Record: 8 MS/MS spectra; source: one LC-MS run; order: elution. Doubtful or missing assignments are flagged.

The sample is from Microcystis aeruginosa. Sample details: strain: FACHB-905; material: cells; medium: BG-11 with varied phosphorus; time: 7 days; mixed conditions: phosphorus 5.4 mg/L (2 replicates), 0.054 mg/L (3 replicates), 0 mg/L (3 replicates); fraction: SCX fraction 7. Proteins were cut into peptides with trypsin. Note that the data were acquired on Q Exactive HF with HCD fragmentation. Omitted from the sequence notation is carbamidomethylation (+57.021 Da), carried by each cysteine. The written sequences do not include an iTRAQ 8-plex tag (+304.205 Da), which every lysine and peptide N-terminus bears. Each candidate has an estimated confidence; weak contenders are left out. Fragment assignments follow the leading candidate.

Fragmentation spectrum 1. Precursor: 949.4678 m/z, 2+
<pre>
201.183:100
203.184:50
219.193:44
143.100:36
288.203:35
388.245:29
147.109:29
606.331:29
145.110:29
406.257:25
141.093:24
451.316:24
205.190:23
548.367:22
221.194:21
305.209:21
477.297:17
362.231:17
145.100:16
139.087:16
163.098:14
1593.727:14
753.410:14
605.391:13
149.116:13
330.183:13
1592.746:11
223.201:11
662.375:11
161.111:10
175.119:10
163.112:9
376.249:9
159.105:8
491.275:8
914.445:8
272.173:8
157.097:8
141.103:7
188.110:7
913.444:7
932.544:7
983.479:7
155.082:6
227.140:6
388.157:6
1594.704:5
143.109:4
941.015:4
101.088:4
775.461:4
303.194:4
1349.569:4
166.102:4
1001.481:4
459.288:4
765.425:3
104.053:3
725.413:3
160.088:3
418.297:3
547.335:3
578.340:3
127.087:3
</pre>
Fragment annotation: 451.316: y1, 548.367: y2, 605.391: y3, 765.425: y4, 983.479: y6, 406.257: b1, 477.297: b2, 606.331: b3, 753.410: b4, 913.444: b5, 459.288: b2-H2O, 578.340: a3, 725.413: a4, 104.053: immonium M, 305.209: whole tag, 914.445: b5 13C
Proposed sequence: TAEFCSMCGPK picked at isotope +2 (prob. 99%)
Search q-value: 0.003

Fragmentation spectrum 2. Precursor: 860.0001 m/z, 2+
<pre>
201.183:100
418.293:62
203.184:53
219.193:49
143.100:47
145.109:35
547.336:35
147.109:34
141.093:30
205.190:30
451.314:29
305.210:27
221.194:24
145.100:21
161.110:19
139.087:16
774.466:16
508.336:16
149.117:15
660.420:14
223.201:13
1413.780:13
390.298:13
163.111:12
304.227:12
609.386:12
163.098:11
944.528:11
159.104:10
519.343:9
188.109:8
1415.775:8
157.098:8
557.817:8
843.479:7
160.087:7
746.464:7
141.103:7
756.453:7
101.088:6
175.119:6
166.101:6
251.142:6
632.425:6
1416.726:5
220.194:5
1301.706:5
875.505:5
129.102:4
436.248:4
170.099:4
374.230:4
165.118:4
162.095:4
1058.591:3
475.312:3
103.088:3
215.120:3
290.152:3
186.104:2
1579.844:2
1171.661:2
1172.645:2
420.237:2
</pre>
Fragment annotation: 451.314: y1, 508.336: y2, 609.386: y3, 756.453: y4, 843.479: y5, 944.528: y6, 1171.661: y8, 418.293: b1, 547.336: b2, 660.420: b3, 774.466: b4, 875.505: b5, 390.298: a1, 519.343: a2, 632.425: a3, 746.464: a4, 305.210: whole tag
Proposed sequence: LELNTSFTGK picked at isotope +1 (prob. 99%)
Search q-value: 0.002

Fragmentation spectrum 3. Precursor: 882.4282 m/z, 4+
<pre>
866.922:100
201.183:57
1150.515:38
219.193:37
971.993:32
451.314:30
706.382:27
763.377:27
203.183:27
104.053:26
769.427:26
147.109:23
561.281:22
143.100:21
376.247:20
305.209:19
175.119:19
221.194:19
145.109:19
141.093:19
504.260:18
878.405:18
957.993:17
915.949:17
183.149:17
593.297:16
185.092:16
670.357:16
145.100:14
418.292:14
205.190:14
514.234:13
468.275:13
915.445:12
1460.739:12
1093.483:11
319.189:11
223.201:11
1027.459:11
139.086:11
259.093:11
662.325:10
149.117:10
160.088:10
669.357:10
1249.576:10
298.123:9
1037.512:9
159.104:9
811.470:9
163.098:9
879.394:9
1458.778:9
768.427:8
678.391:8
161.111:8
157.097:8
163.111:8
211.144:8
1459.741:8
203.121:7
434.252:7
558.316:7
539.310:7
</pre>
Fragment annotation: 175.119: y1, 504.260: y4, 561.281: y5, 662.325: y6, 763.377: y7, 878.405: y8, 1093.483: y10, 1150.515: y11, 1249.576: y12, 376.247: b1, 593.297: b3, 706.382: b4, 558.316: b8++, 866.922: b14++, 915.445: b15++, 971.993: b16++, 1037.512: b17++, 678.391: a4, 104.053: immonium M, 915.949: b15++ 13C
Proposed sequence: ACGLPGVRPGTSCDPIMTTVGSQDTTGPMTR picked at isotope +2 (prob. 99%)
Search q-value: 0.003

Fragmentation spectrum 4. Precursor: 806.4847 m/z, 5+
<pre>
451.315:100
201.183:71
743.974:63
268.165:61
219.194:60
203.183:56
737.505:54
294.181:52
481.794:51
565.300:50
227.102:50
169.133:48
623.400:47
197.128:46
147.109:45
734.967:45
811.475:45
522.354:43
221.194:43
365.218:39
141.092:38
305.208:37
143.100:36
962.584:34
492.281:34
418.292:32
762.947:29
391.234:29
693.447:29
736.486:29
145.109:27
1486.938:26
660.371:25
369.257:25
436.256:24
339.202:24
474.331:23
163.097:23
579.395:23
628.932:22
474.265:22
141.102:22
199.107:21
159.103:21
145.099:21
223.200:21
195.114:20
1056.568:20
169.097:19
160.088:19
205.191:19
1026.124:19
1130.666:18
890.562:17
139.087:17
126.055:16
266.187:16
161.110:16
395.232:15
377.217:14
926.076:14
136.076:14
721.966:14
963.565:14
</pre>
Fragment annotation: 451.315: y1, 522.354: y2, 623.400: y3, 736.486: y4, 962.584: y6, 481.794: y6++, 737.505: b1, 369.257: b1++, 474.331: b3++, 579.395: b5++, 628.932: b6++, 693.447: b7++, 1486.938: b8, 743.974: b8++, 890.562: b11++, 926.076: b12++, 1026.124: b14++, 734.967: b8-H2O++, 268.165: internal PVA, 294.181: internal PPV, 339.202: internal PVAA, 365.218: internal PPVA, 391.234: internal PPPV, 436.256: internal PPVAA, 492.281: internal PPPVT, 565.300: internal PPVAAE
Proposed sequence: KPLPIVETPPVAAEPVAAPPPVTPSPELTAK picked at isotope +2 (prob. 90%)
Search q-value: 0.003

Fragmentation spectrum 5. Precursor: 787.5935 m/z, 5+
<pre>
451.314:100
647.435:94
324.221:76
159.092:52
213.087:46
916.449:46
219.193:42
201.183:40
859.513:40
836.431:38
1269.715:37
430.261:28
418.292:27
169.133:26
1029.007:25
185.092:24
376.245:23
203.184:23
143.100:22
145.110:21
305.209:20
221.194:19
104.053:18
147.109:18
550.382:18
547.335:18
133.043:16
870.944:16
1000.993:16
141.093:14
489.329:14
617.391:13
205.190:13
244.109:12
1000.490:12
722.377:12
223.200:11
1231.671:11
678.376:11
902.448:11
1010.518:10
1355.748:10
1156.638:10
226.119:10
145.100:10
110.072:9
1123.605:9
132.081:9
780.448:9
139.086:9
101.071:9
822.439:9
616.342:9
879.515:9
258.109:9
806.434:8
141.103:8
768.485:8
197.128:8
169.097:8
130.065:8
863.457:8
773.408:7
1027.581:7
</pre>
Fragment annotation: 451.314: y1, 550.382: y2, 647.435: y3, 324.221: y3++, 859.513: y5, 430.261: y5++, 376.245: b1, 489.329: b2, 617.391: b3, 780.448: b4, 879.515: b5, 1231.671: b8, 616.342: b8++, 722.377: b10++, 836.431: b12++, 916.449: b13++, 1000.490: b15++, 1029.007: b16++, 141.103: internal PA-CO, 169.097: internal PA, 169.133: internal VP-CO, 185.092: internal PD-CO, 197.128: internal VP, 213.087: internal PD, 226.119: internal PAG, 258.109: internal QE, 101.071: immonium Q, 104.053: immonium M, 110.072: immonium H, 133.043: immonium C(cam), 159.092: immonium W, 305.209: whole tag, 1000.993: b15++ 13C
Proposed sequence: AIQYVQSHPDEVCPAGWQEGDATMVPDPVK picked at isotope +1 (prob. 95%)
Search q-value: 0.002

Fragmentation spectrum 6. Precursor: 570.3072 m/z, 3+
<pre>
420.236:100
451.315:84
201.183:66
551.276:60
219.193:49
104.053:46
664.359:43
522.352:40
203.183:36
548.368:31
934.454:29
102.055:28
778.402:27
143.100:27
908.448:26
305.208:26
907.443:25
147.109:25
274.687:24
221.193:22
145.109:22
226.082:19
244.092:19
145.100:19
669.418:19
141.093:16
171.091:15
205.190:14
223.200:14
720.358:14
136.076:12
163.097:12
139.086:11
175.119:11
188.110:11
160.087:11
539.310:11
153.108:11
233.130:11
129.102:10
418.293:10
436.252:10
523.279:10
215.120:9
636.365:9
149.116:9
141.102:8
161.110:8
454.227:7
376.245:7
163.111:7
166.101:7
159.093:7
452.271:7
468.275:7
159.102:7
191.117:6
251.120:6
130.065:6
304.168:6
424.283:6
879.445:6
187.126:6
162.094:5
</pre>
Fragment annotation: 451.315: y1, 522.352: y2, 669.418: y3, 420.236: b1, 551.276: b2, 664.359: b3, 778.402: b4, 907.443: b5, 523.279: a2, 636.365: a3, 879.445: a5, 102.055: immonium E, 104.053: immonium M, 305.208: whole tag, 908.448: b5 13C
Proposed sequence: DMINEMFAK picked at isotope +2 (prob. 99%)
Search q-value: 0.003

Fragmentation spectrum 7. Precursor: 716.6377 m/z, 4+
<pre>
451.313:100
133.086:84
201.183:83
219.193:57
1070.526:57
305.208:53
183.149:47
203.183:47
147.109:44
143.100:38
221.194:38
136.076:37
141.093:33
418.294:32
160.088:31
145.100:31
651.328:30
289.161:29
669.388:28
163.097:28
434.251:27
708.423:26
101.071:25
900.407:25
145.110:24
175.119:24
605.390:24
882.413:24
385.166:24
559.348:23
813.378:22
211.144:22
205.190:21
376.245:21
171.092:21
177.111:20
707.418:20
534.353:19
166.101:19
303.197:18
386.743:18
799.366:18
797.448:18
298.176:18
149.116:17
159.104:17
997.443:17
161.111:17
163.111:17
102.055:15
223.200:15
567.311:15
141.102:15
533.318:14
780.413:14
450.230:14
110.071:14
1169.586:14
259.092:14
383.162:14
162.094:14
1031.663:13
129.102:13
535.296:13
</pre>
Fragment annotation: 451.313: y1, 669.388: y3, 797.448: y4, 434.251: b1, 535.296: b2, 813.378: b4, 900.407: b5, 1070.526: b7, 1169.586: b8, 534.353: y2-CH4SO, 605.390: y3-CH4SO, 780.413: y4-NH3, 882.413: b5-H2O, 101.071: immonium Q, 102.055: immonium E, 136.076: immonium Y, 305.208: whole tag
Proposed sequence: ETYN[Deamidated]SLGVPISSTVQAIQAM[Oxidation]K picked at isotope +1 (prob. 55%); alternatively something else (prob. 45%)

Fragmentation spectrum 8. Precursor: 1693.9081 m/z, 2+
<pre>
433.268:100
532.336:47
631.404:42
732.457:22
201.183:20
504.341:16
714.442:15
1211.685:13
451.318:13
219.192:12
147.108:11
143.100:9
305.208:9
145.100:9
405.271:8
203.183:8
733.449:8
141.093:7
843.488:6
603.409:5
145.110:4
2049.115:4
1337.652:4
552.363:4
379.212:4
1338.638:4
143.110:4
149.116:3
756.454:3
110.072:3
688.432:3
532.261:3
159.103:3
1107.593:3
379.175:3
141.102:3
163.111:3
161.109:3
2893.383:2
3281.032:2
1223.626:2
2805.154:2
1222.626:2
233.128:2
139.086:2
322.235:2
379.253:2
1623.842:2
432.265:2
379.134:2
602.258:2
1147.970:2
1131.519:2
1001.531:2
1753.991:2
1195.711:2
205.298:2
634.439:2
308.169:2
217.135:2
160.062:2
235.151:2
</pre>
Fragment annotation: 451.318: y1, 552.363: y2, 756.454: y4, 843.488: y5, 1211.685: y9, 433.268: b1, 532.336: b2, 631.404: b3, 732.457: b4, 1107.593: b7, 1222.626: b8, 1337.652: b9, 1001.531: b15++, 714.442: b4-H2O, 405.271: a1, 504.341: a2, 603.409: a3, 308.169: internal IGH, 110.072: immonium H, 1223.626: b8 13C
Proposed sequence: QVVTPYN[Deamidated]DDPFIGHLATPISASGFTK picked at isotope +2 (prob. 90%)